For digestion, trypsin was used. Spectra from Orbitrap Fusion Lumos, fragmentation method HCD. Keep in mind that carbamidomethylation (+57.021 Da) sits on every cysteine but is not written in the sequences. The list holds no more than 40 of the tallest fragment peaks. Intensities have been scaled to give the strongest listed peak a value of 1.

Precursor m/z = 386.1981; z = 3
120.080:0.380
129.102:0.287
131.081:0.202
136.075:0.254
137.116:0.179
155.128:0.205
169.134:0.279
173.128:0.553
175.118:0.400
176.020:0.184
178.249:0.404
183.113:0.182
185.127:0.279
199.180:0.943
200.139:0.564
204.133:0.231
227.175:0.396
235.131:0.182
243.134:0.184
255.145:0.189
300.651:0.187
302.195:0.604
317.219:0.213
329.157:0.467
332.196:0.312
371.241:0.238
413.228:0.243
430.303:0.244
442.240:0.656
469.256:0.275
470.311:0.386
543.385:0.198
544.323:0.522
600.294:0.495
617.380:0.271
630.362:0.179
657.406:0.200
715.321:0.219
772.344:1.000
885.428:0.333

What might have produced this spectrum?
ASLLGDMHFR[Label:13C(6)15N(4)]
Estimated confidence: very strong

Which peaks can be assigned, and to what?
772.34 (y6), 600.29 (y4), 120.08 (F immonium), 885.43 (y7), 332.20 (y2), 185.13 (y1), 469.26 (y3), 715.32 (y5), 131.08 (a2), 300.65 (y4++), 235.13 (y3++)

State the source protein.
RNA-binding protein FXR2 (FXR2, P51116), residues 191 to 200.